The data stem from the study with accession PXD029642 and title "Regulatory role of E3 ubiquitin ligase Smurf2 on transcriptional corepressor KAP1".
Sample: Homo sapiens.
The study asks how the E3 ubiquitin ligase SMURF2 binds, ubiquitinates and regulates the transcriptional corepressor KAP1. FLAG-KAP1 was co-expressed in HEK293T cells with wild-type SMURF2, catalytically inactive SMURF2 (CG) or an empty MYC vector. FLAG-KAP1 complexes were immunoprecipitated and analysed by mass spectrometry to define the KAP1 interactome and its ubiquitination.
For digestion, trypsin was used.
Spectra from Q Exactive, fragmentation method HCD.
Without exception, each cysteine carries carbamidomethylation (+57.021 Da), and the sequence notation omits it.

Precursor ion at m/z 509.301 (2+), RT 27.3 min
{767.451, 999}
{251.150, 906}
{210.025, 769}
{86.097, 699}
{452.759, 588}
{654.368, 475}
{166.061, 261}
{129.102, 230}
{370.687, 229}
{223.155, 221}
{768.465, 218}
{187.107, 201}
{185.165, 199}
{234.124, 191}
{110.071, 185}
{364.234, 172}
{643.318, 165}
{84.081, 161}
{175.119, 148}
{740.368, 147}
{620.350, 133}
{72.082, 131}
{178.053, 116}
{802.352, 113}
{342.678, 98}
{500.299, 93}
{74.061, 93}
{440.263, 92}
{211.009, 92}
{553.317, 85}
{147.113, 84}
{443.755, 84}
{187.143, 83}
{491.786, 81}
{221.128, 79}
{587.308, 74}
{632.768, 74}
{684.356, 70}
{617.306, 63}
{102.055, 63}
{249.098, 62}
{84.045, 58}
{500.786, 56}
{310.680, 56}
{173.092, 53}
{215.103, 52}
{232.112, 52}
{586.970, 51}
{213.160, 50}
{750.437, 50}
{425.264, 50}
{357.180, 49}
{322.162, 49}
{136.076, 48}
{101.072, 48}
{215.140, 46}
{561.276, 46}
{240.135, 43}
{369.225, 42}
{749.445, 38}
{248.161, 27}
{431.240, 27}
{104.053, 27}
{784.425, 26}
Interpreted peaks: 175.119 -> y1, 425.264 -> y3, 553.317 -> y4, 654.368 -> y5, 767.451 -> y6, 452.759 -> y7 2+, 251.150 -> b2, 364.234 -> b3, 749.445 -> y6-H2O, 443.755 -> y7-H2O 2+, 223.155 -> a2, 500.299 -> prec-H2O 2+, 500.786 -> prec-NH3 2+, 187.143 -> internal LT-CO, 215.140 -> internal LT, 74.061 -> immonium T, 84.045 -> immonium Q-NH3, 86.097 -> immonium L/I, 101.072 -> immonium Q, 110.071 -> immonium H
Proposed sequence: LHLTQHLR (99%)
Modifications: none
Bonds covered: 6 of 7
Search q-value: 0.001
Order not shown by the fragments: H6-L7